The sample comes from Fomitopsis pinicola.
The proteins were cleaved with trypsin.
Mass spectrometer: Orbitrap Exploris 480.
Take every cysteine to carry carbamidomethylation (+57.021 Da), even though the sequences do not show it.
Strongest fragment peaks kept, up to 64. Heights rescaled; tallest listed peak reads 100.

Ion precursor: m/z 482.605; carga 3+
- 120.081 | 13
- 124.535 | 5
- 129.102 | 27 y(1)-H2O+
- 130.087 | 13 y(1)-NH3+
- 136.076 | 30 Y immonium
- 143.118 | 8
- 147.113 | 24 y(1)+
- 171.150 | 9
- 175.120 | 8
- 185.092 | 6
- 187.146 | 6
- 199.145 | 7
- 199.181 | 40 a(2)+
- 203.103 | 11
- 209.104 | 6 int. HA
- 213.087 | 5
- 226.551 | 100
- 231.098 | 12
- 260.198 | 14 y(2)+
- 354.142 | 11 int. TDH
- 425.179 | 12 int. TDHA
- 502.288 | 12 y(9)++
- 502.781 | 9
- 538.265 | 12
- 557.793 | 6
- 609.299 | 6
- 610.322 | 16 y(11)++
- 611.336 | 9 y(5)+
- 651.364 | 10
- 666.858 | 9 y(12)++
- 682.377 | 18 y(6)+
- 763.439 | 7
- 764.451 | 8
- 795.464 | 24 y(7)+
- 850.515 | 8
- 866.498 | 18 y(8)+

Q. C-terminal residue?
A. Lysine, i.e. K.

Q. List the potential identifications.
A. LLTDHALATSYLK
Match confidence: 0.99

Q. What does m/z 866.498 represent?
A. m/z 866.498, ion y(8)+, the last 8 residues (ALATSYLK), charge 1+.

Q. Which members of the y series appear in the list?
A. y1, y2, y5, y6, y7, y8, y9, y11 and y12.

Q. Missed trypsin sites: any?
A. Zero.

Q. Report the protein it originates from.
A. Mannosyl-oligosaccharide glucosidase (FOMPIDRAFT_148297, S8EP12, Fomitopsis schrenkii), residues 513 to 525.